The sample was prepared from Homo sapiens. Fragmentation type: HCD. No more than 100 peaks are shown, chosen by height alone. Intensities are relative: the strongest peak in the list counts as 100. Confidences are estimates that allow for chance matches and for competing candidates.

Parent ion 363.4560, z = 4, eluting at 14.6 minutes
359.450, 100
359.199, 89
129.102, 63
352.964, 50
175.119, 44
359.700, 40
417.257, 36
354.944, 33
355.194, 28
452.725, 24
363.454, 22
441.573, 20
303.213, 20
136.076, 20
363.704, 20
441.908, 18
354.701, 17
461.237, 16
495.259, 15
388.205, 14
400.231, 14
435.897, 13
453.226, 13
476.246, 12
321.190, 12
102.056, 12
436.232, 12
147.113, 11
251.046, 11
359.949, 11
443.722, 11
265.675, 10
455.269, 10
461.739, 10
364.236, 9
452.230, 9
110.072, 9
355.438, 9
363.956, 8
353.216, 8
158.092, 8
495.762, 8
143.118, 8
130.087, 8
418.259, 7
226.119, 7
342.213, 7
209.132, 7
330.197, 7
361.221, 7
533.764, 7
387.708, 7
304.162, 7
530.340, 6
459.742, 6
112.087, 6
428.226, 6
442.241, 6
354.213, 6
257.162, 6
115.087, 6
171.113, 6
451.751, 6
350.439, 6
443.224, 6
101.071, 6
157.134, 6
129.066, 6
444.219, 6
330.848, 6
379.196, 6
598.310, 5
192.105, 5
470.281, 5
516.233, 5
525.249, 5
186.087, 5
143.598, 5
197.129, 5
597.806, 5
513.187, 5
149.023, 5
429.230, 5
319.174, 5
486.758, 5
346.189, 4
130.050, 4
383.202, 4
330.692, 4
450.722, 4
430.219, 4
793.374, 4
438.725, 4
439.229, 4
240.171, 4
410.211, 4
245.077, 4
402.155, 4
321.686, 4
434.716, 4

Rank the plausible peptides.
1. KKKYEDEINKR	0.99

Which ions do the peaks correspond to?
- 102.056: Imm-E
- 112.087: Imm-R-NH3
- 129.102: b2^2+
- 136.076: Imm-Y
- 143.598: y2-NH3^2+
- 158.092: y1-NH3
- 175.119: y1
- 209.132: y3^2+
- 240.171: b2-NH3
- 245.077: ED internal
- 257.162: y4-NH3^2+
- 265.675: y4^2+
- 303.213: y2
- 321.190: y5-H2O^2+
- 321.686: y5-NH3^2+
- 330.197: y5^2+
- 330.692: b5-NH3^2+
- 359.199: precursor-NH3^4+
- 359.450: precursor-NH3^4+ iso1
- 359.700: precursor-NH3^4+ iso2
- 359.949: precursor-NH3^4+ iso3
- 363.454: precursor^4+
- 363.704: precursor^4+ iso1
- 363.956: precursor^4+ iso2
- 379.196: y6-NH3^2+
- 387.708: y6^2+
- 388.205: b6-NH3^2+
- 400.231: y3-NH3
- 417.257: y3
- 418.259: y3 iso1
- 441.573: y10^3+
- 441.908: y10^3+ iso1
- 442.241: y10^3+ iso2
- 443.224: y7-H2O^2+
- 452.230: y7^2+
- 452.725: b7-NH3^2+
- 453.226: b7-NH3^2+ iso1
- 461.237: b7^2+
- 461.739: b7^2+ iso1
- 525.249: y8-NH3^2+
- 530.340: y4
- 533.764: y8^2+
- 597.806: y9^2+
- 598.310: y9^2+ iso1

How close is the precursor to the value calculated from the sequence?
The mass error is +0.6 ppm, as the calculated m/z is 363.4558.